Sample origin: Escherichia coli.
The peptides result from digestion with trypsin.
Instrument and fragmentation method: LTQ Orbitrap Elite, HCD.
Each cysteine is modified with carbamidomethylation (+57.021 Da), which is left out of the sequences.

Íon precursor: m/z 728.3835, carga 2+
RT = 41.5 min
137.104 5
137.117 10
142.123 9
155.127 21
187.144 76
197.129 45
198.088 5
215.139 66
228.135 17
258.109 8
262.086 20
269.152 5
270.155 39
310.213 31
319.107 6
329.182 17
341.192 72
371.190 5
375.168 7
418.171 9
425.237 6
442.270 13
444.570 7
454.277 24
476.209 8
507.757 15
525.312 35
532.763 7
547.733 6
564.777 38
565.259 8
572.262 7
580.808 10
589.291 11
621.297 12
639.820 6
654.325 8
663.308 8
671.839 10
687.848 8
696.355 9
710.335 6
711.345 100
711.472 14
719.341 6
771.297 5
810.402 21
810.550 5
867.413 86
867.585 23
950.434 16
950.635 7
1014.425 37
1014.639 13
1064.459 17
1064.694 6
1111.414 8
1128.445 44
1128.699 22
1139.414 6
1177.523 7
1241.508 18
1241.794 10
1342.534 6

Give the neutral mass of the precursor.
1454.752 Da. Working: subtract the proton mass 1.00728 from the m/z, then multiply by 2.

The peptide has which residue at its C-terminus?
Lysine (K).

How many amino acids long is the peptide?
Number of residues: 14.

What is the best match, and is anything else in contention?
ITLNM[Oxidation]GVGEAIADK[Label:13C(6)15N(2)] (99%)

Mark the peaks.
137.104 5 unknown
137.117 10 y1-H2O
142.123 9 unknown
155.127 21 y1
187.144 76 a2
197.129 45 b2-H2O
198.088 5 unknown
215.139 66 b2
228.135 17 int LN
258.109 8 int GEA
262.086 20 int NM[Oxidation]
269.152 5 unknown
270.155 39 y2
310.213 31 b3-H2O
319.107 6 int NM[Oxidation]G
329.182 17 int TLN
341.192 72 y3
371.190 5 int GEAI
375.168 7 int LNM[Oxidation]
418.171 9 int NM[Oxidation]GV
425.237 6 b4-NH3
442.270 13 b4
444.570 7 unknown
454.277 24 y4
476.209 8 unknown
507.757 15 y10++
525.312 35 y5
532.763 7 unknown
547.733 6 unknown
564.777 38 y11++
565.259 8 unknown
572.262 7 unknown
580.808 10 unknown
589.291 11 unknown
621.297 12 unknown
639.820 6 unknown
654.325 8 unknown
663.308 8 unknown
671.839 10 y13++
687.848 8 unknown
696.355 9 unknown
710.335 6 unknown
711.345 100 unknown
711.472 14 unknown
719.341 6 unknown
771.297 5 unknown
810.402 21 unknown
810.550 5 unknown
867.413 86 unknown
867.585 23 unknown
950.434 16 unknown
950.635 7 unknown
1014.425 37 unknown
1014.639 13 unknown
1064.459 17 unknown
1064.694 6 unknown
1111.414 8 unknown
1128.445 44 unknown
1128.699 22 unknown
1139.414 6 unknown
1177.523 7 unknown
1241.508 18 unknown
1241.794 10 unknown
1342.534 6 unknown

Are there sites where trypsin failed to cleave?
There are none.

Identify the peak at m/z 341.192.
For m/z 341.192, the assignment is y3: the last 3 residues (ADK), charge 1+.

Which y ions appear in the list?
y1, y2, y3, y4, y5, y10, y11 and y13.

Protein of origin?
Large ribosomal subunit protein uL5 (rplE, P62401), residues 34 to 47.